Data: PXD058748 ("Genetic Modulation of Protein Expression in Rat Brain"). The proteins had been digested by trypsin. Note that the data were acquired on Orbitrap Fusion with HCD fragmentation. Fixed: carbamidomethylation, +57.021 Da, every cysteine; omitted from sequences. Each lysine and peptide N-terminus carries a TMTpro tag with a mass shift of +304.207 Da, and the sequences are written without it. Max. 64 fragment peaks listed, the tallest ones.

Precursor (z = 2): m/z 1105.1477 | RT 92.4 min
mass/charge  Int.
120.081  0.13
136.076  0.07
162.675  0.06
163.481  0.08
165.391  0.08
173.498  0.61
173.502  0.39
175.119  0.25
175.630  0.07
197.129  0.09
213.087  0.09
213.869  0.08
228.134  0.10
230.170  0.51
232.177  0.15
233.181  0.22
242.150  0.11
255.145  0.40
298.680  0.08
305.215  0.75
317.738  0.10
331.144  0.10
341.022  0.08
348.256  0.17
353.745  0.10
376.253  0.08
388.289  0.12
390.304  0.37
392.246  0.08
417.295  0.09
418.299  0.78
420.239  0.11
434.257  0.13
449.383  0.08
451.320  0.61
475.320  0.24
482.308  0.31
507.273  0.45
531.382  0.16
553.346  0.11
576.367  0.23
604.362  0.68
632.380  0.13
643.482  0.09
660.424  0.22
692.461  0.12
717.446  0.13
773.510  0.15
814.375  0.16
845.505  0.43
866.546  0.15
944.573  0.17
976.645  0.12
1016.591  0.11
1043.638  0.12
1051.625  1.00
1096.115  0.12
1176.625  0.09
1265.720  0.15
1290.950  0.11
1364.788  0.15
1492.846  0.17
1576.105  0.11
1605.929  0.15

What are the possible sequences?
LGEIQVVDANSLLAPLPR (confidence 0.99)

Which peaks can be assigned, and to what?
[(1051.625, "y10"), (418.299, "b1"), (305.215, "whole tag"), (604.362, "b3"), (845.505, "b5"), (255.145, "y2-NH3"), (390.304, "a1"), (482.308, "y4"), (175.119, "y1"), (475.320, "b2"), (576.367, "a3"), (944.573, "b6"), (1492.846, "y14"), (1605.929, "y15"), (1364.788, "y13"), (1265.720, "y12"), (866.546, "y8"), (717.446, "b4"), (1043.638, "b7"), (553.346, "y5"), (242.150, "int IQ"), (228.134, "int QV")]

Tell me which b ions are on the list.
b1, b2, b3, b4, b5, b6 and b7.

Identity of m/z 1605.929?
What appears at m/z 1605.929 is y15, namely the last 15 residues (IQVVDANSLLAPLPR), charge 1+.

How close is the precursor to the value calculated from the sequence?
The expected m/z is 1105.1474, making the error +0.3 ppm.